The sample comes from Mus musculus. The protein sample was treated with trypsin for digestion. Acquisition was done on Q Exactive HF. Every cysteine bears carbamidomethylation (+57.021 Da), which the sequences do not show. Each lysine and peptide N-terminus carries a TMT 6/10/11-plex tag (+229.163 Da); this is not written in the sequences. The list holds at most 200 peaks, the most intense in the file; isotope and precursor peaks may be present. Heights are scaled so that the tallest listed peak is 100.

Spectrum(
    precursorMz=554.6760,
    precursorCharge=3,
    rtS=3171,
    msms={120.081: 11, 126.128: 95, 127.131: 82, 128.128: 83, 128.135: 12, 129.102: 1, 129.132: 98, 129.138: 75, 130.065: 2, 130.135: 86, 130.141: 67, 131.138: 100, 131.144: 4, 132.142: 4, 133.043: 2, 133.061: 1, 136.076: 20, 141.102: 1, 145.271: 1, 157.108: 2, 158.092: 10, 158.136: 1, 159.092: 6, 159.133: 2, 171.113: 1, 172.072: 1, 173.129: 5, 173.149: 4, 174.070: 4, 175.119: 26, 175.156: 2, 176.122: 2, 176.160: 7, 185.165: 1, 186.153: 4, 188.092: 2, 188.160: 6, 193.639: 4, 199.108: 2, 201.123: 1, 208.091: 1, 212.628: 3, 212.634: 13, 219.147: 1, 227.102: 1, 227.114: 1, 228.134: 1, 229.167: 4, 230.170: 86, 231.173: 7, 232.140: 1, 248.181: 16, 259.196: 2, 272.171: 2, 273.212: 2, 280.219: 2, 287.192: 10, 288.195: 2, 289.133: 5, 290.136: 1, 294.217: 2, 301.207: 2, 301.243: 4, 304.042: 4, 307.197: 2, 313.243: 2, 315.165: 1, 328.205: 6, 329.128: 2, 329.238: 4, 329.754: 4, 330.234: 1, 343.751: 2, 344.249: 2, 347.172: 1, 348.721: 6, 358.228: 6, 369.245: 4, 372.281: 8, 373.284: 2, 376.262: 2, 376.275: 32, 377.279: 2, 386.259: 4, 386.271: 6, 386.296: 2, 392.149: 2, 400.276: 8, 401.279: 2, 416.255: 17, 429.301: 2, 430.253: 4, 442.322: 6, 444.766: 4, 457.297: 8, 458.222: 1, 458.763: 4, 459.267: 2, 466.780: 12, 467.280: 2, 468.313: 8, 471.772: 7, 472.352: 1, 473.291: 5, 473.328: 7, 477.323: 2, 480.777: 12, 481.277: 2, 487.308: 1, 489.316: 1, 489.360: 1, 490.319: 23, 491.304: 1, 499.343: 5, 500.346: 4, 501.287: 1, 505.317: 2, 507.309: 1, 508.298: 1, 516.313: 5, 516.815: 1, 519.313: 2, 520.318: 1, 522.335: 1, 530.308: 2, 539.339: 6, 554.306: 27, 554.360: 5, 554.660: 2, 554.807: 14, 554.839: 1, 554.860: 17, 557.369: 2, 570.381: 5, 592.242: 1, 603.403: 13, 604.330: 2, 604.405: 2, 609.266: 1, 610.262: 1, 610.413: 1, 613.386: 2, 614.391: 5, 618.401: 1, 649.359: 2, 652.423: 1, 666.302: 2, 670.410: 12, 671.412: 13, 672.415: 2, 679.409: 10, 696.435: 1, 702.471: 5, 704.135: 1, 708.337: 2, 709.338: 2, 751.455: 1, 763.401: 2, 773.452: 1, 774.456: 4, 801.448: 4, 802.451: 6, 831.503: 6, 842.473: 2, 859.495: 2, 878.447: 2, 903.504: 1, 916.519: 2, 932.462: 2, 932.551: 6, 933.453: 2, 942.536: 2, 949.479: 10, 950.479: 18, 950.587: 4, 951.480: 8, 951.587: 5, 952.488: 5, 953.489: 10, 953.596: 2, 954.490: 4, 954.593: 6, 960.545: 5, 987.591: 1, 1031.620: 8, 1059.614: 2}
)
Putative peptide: RVPGGYTVINK
Probability correct: 0.99
Alternatives: n/a
PTMs: only the fixed ones
Molecular formula: C70[13C]8H130N18[15N]2O19
Backbone bonds with an ion: 7 of 10
Protein match: Homogentisate 1,2-dioxygenase (Hgd, O09173)
Observed mass: 1661.006 Da
Residues whose order the peaks leave open: V2-G5
Fragment assignments:
ion	m/z
reporter	126.128
reporter	127.131
reporter	128.128
reporter	128.135
reporter	129.132
reporter	129.138
reporter	130.135
reporter	130.141
reporter	131.138
reporter	131.144
reporter 13C	132.142
Y immonium	136.076
b1 2+	193.639
whole tag	230.170
whole tag 13C	231.173
b5 2+	348.721
y1	376.275
y1 13C	377.279
b1	386.271
b6 2+	430.253
b2-NH3	468.313
b7-H2O 2+	471.772
y2-NH3	473.291
b7 2+	480.777
b7 2+ 13C	481.277
y2	490.319
b8 2+	530.308
y3	603.403
y3 13C	604.405
b5-NH3	679.409
b5	696.435
y4	702.471
p 2+	831.503
b6-NH3	842.473
b6	859.495
a7	932.551
b7-H2O	942.536
b7	960.545
a8	1031.620
b8	1059.614